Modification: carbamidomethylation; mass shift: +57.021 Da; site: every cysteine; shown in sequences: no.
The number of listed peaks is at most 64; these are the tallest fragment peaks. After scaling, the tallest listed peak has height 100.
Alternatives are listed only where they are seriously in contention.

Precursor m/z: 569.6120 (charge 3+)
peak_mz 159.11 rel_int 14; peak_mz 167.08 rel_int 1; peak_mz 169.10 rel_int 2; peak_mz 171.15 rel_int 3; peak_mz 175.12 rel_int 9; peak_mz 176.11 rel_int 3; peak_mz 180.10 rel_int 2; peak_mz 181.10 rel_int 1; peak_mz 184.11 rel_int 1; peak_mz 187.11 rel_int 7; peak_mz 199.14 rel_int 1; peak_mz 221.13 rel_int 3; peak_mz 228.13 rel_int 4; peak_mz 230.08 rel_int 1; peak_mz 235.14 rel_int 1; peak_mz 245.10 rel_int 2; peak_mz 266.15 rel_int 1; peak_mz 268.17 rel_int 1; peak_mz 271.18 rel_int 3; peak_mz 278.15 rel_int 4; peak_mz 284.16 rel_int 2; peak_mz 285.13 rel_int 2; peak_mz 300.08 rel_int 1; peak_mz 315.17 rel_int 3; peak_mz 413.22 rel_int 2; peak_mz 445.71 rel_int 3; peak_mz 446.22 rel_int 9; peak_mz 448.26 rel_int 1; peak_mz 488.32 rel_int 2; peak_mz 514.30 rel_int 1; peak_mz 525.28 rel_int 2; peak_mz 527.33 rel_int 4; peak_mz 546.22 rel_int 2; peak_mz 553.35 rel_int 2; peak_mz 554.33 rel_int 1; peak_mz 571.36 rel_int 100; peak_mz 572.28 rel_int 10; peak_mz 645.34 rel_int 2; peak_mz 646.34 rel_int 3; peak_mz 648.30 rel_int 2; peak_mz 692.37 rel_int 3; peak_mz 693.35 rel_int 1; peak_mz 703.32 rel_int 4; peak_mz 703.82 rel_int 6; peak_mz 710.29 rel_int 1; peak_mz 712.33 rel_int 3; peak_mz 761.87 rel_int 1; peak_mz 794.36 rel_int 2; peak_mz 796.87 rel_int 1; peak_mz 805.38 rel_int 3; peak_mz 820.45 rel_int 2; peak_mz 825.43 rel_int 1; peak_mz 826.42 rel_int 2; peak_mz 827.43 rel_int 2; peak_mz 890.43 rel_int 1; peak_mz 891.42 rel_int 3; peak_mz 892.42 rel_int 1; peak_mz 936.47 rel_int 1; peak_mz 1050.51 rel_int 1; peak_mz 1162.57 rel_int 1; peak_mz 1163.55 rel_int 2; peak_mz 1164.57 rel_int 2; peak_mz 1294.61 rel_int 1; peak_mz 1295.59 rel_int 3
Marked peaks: a2 159.11, b2-H2O 169.10, b2 187.11, b3-H2O 268.17, y2 278.15, y4 448.26, y10 1162.57
Peptide candidates:
- VSVQMNNDKNEGLMK (90%)
Formula: C69H119N21O25S2 | Monoisotopic mass: 1705.8127 Da | Share of listed intensity explained: 12% | Backbone bonds with an ion: 4 of 14

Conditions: The origin of the sample is Bombyx mori. Sample conditions: material: whole animal; time: egg, freshly laid (white); stage: egg. The enzyme used for digestion was trypsin. Data were collected with HCD fragmentation on Orbitrap Exploris 480.